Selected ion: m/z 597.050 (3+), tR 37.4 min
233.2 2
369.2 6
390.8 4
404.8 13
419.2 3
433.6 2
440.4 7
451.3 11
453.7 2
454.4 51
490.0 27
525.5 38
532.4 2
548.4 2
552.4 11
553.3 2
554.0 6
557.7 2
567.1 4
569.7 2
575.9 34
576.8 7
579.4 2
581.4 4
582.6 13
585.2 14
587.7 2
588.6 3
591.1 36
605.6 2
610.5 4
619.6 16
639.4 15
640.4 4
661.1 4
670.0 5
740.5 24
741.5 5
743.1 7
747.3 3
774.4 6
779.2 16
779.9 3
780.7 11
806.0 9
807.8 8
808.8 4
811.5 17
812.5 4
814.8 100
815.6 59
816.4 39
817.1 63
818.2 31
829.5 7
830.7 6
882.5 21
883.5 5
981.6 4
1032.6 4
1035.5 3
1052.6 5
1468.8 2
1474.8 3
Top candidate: (tmtpro)-K(tmtpro)AVAATSTK(tmtpro)
Probability correct: 0.99
Chemical formula: C61[13C]21H144N14[15N]6O22
Intensity explained: 44%
Protein match: SEC23-interacting protein (SEC23IP, Q9Y6Y8)
Protein's organism: Homo sapiens
Observed mass: 1788.128 Da
Order taken from the database: none
Assigned peaks: b3++ 454.4, b5++ 525.5, prec-H2O+++ 591.1, b6++ 575.9, b4++ 490.0, y4 740.5, y6 882.5, y5 811.5, b7++ 619.6, y3 639.4, b2++ 404.8, y1 451.3, y2 552.4, a2 780.7, y8 1052.6, y6 iso1 883.5, b8++ 670.0, y4 iso1 741.5, y7 981.6, y5 iso1 812.5, b7-H2O++ 610.5, y3 iso1 640.4, y2 iso1 553.3

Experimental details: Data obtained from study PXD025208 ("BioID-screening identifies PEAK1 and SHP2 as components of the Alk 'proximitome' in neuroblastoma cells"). The biological source of the sample is Homo sapiens. Recorded for this sample: strain: neuroblastoma cell line expressing inducible ALK-BirA*; material: cells; extract: streptavidin pull-down of biotinylated proteins. Digested with trypsin. Instrument: Orbitrap Fusion Lumos (fragmentation by CID). Fragments were measured at unit resolution, so match them within 0.5 m/z.